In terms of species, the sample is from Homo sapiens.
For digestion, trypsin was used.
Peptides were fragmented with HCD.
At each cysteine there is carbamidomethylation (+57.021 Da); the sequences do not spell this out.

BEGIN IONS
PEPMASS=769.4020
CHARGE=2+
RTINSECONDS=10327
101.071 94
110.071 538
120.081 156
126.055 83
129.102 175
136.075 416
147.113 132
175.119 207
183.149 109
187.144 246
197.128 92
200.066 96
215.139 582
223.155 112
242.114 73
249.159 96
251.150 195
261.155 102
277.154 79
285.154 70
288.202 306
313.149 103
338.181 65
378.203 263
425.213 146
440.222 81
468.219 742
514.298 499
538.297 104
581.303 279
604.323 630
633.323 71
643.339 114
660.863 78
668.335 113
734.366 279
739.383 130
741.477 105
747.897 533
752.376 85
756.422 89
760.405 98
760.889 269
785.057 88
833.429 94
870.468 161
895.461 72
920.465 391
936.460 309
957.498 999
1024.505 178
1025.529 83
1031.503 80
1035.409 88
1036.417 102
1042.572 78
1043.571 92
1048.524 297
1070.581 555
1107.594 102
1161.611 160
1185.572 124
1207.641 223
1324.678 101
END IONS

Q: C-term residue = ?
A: R = arginine.

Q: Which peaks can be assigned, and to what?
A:
110.071	immonium H
175.119	y1
200.066	b2-H2O
223.155	internal IH-CO
251.150	internal IH
288.202	y2
313.149	b3-H2O
338.181	internal SIH
440.222	a4
468.219	b4
514.298	y4
581.303	b5
604.323	y10++
643.339	y5
660.863	y11++
668.335	b6
756.422	y6
760.889	precursor-NH3++
870.468	y7
895.461	b8
957.498	y8
1024.505	b9
1070.581	y9
1207.641	y10

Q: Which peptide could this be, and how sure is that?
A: [Carbamyl]-SSIHISNLEPELR
ID confidence: confident
Runners-up: n/a

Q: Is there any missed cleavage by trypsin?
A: Zero.

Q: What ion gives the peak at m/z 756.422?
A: The annotation at m/z 756.422 is y6, which stands for the last 6 residues (LEPELR), charge 1+.